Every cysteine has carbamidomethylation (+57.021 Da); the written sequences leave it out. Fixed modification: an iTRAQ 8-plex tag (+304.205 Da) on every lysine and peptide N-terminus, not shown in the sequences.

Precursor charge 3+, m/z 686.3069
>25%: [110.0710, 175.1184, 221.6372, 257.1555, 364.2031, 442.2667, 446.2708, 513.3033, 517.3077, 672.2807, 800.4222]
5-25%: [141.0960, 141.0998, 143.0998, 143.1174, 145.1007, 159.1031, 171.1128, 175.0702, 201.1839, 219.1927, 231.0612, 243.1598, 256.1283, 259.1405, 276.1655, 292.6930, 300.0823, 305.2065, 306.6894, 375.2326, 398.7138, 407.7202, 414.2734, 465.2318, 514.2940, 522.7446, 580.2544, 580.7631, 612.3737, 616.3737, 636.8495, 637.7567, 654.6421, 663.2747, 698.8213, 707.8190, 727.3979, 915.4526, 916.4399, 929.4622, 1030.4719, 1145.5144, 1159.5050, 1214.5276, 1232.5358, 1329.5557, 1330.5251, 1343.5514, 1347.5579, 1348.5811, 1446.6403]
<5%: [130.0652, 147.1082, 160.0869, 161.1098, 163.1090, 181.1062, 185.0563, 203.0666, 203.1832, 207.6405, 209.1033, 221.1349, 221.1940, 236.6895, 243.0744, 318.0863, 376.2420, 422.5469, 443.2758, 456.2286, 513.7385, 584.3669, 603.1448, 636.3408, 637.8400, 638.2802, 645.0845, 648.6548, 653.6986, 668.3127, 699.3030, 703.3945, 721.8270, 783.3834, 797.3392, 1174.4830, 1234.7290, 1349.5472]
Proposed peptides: {"HAVDSDDDDS(+79.97)VAAVTR": 0.99}
PTMs: phosphorylation on S10
Molecular formula: C73[13C]7H130N24[15N]O36P
Precursor mass error: -3.1 ppm
Explained intensity: 79%
Cleavages seen: 15 of 15
Peak annotations:
b1²⁺	221.6372
y5	517.3077
b2²⁺	257.1555
b1	442.2667
b4²⁺	364.2031
y4	446.2708
b10-H3PO4²⁺	672.2807
b2	513.3033
y8-H3PO4	800.4222
y1	175.1184
imm H	110.0710
y2	276.1655
y13-H3PO4	1347.5579
b3²⁺	306.6894
y6	616.3737
y10-H3PO4	1030.4719
b7²⁺	522.7446
b3	612.3737
y3	375.2326
y9-H3PO4	915.4526
y12-H3PO4	1232.5358
b6²⁺	465.2318
b8²⁺	580.2544
a1	414.2734
b4	727.3979
y13-H3PO4 iso1	1348.5811
b5²⁺	407.7202
b10-H3PO4	1343.5514
y2-NH3	259.1405
whole tag	305.2065
AV-CO internal	143.1174
y11-H3PO4	1145.5144
y14-H3PO4	1446.6403
AV internal	171.1128
DSD-H2O internal	300.0823
b6	929.4622
b5-H2O²⁺	398.7138
b8²⁺ iso1	580.7631
y12	1330.5251
DD internal	231.0612
DS-CO internal	175.0702
b8	1159.5050
DS internal	203.0666
y3 iso1	376.2420
y7	783.3834
b1 iso1	443.2758
b6-H2O²⁺	456.2286
b11-H3PO4²⁺	721.8270
DSD internal	318.0863
b7-H2O²⁺	513.7385
DS-H2O internal	185.0563
a3	584.3669

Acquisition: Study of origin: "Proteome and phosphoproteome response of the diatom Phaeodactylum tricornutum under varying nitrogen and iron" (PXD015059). Sample: Phaeodactylum tricornutum. Recorded for this sample: material: cells; fraction: fraction 2. Which instrument? LTQ Orbitrap Velos.